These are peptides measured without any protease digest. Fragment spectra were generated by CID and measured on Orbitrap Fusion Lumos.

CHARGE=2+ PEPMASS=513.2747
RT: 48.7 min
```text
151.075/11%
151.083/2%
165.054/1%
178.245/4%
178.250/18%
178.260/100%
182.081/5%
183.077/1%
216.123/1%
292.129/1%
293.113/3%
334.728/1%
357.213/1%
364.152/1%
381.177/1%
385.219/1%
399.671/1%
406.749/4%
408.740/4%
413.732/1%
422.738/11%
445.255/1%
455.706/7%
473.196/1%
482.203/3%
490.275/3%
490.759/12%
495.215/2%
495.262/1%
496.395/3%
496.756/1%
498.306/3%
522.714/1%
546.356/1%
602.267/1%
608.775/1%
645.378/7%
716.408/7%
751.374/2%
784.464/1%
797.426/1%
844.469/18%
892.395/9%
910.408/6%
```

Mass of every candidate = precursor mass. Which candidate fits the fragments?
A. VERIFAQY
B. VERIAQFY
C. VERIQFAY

Chosen: A (VERIFAQY).

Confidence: 99%
Annotated peaks: y1 = 182.081 | y2-H2O = 292.129 | y2-NH3 = 293.113 | y3-NH3 = 364.152 | y3 = 381.177 | b3 = 385.219 | b7-H2O++ = 413.732 | b7++ = 422.738 | b4 = 498.306 | b5 = 645.378 | b6 = 716.408 | y6 = 797.426 | b7 = 844.469